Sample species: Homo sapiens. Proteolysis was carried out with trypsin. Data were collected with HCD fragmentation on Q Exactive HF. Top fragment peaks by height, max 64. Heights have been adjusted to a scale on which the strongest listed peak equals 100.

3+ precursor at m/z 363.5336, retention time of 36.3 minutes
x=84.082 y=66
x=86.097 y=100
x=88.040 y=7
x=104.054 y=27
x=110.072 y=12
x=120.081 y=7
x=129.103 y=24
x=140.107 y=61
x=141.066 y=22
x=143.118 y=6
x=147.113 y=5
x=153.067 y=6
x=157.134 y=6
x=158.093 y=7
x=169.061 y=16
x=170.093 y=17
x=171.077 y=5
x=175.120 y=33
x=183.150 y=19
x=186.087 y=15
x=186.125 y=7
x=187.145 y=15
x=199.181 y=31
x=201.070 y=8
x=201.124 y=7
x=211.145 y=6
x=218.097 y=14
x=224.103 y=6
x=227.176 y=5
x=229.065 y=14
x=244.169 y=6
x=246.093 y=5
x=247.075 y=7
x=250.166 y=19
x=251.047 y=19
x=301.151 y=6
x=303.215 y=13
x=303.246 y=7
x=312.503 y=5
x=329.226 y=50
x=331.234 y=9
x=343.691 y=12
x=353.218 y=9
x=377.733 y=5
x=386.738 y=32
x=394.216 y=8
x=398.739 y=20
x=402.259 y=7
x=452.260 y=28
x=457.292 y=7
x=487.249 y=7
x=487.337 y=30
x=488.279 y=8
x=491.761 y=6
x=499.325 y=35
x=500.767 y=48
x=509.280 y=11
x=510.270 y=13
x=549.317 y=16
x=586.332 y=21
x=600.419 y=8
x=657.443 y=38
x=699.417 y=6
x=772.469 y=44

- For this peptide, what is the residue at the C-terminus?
  The residue is arginine (R).

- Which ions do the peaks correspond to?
  175.120: y1 +R
303.215: y2 +K
487.337: y3 +K[Propionyl]
244.169: y3^2
600.419: y4 +L
657.443: y5 +G
329.226: y5^2
772.469: y6 +D
386.738: y6^2
452.260: y7^2 +M
509.280: y8^2 +N
186.087: b2 +AN
377.733: y6-H2O^2
500.767: y8-NH3^2
169.061: b2-NH3
158.093: a2
218.097: int(NM-CO)
246.093: int(NM)
247.075: int(MD)
84.082: K-NH3 immonium
86.097: L/I immonium
88.040: D immonium
104.054: M immonium

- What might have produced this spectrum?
  ANMDGLK[Propionyl]KR
Confidence: 0.90